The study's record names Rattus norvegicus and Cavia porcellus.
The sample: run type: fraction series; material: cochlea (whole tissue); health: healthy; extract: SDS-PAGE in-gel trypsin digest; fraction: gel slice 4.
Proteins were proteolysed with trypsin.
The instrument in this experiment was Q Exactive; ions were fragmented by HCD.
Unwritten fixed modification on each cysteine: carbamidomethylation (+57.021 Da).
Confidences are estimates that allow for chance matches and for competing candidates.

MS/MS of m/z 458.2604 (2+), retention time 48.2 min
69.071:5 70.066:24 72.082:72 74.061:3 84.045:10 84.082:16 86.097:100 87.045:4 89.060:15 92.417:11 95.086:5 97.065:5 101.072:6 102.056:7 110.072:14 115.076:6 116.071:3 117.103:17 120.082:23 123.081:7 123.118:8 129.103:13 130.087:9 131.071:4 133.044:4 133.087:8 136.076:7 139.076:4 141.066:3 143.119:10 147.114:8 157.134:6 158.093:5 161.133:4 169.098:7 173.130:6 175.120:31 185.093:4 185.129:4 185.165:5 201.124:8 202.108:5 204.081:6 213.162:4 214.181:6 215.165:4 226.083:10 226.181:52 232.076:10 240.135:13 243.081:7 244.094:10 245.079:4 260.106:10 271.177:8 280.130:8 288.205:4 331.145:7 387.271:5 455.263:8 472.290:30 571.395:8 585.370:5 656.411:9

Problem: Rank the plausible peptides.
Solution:
  VCAIPSLR, 99%

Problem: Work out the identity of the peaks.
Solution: {"70.066": "immonium P", "72.082": "immonium V", "86.097": "immonium L/I", "133.044": "immonium C(cam)", "157.134": "int. AI-CO", "158.093": "y1-NH3+", "173.130": "int. SL-CO", "175.120": "y1+", "185.093": "int. PS", "185.129": "int. AI", "201.124": "int. SL", "204.081": "int. CA-CO", "232.076": "int. CA", "260.106": "b2+", "271.177": "y2-NH3+", "288.205": "y2+", "331.145": "b3+", "455.263": "y4-NH3+", "472.290": "y4+", "585.370": "y5+", "656.411": "y6+"}

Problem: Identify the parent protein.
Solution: Albumin (ALB, Q6WDN9, Cavia porcellus), residues 98 to 105.

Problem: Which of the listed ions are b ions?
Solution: b2 and b3.

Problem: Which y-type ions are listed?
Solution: y1, y2, y4, y5 and y6.